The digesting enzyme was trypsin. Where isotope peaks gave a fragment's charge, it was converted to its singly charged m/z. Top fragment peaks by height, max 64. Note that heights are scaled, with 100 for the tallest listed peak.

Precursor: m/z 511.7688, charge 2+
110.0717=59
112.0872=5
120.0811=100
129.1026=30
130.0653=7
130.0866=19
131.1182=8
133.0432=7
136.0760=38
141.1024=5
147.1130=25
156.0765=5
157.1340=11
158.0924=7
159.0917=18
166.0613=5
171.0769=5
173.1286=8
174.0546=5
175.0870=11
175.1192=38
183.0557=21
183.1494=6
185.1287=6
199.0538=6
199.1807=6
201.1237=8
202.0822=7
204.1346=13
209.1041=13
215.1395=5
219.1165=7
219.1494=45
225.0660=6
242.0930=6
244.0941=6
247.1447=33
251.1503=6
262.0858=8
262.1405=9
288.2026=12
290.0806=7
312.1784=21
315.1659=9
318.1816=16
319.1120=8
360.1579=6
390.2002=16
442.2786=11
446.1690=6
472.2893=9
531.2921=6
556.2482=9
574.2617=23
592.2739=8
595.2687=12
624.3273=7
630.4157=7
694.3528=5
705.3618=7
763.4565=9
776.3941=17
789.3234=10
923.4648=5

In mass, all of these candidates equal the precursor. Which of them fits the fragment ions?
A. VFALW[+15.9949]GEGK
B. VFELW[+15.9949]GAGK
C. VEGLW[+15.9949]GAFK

A fits best.

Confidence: 0.90
Fragment ions: 120.0811 (Imm-F), 219.1494 (a2), 247.1447 (b2), 129.1026 (y1-18), 147.1130 (y1), 574.2617 (y5-18), 130.0866 (y1-17), 159.0917 (Imm-W), 776.3941 (y7), 390.2002 (y4), 318.1816 (b3), 204.1346 (y2), 157.1340 (int AL-28), 315.1659 (y3-18), 592.2739 (y5), 705.3618 (y6), 244.0941 (int GEG), 185.1287 (int AL), 446.1690 (int W[+15.9949]GEG), 923.4648 (y8)